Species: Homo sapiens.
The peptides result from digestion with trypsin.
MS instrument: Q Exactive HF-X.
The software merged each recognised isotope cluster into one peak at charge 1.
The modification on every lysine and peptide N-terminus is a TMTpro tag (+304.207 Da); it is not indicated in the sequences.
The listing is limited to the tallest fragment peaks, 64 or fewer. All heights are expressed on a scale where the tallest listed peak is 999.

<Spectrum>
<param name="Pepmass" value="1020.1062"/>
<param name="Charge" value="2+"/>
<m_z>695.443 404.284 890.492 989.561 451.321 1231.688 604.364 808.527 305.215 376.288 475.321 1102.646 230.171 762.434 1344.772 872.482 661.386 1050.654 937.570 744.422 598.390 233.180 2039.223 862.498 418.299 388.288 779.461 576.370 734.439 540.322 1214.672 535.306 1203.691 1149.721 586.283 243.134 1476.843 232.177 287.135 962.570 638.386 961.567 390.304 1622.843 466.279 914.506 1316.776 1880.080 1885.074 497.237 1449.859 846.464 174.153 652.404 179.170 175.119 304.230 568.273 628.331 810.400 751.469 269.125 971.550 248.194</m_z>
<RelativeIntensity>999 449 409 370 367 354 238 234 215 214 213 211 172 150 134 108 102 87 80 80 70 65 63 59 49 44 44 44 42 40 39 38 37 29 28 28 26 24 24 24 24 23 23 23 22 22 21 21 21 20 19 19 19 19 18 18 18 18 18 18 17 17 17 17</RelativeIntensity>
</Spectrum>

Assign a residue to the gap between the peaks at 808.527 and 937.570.
With a residue mass of 129.043, glutamate (E) matches the gap of 129.043.

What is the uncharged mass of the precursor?
The expression (m/z − 1.00728) × 2 evaluates to 2038.198 Da.

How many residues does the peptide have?
Length: 13 residues.

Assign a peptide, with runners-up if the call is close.
* VAEGTQVLELPFK [0.99]

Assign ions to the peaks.
LE internal 243.134, GTQ-18 internal 269.125, GTQ internal 287.135, tag ion 305.215, a1 376.288, b1 404.284, y1 451.321, b2 475.321, a3 576.370, y2 598.390, b3 604.364, b4 661.386, y3 695.443, a5 734.439, b5-18 744.422, b5 762.434, y4 808.527, a6 862.498, b6-18 872.482, b6 890.492, y5 937.570, a7 961.567, a7+i 962.570, b7-18 971.550, b7 989.561, y6 1050.654, b8 1102.646, y7 1149.721, a9 1203.691, b9-17 1214.672, b9 1231.688, a10 1316.776, b10 1344.772

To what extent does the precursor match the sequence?
The deviation from the calculated m/z of 1020.1053 is +0.9 ppm.

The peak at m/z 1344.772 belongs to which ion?
The ion at m/z 1344.772 is b10, corresponding to the first 10 residues (VAEGTQVLEL), charge 1+.

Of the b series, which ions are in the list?
b1, b2, b3, b4, b5, b6, b7, b8, b9 and b10.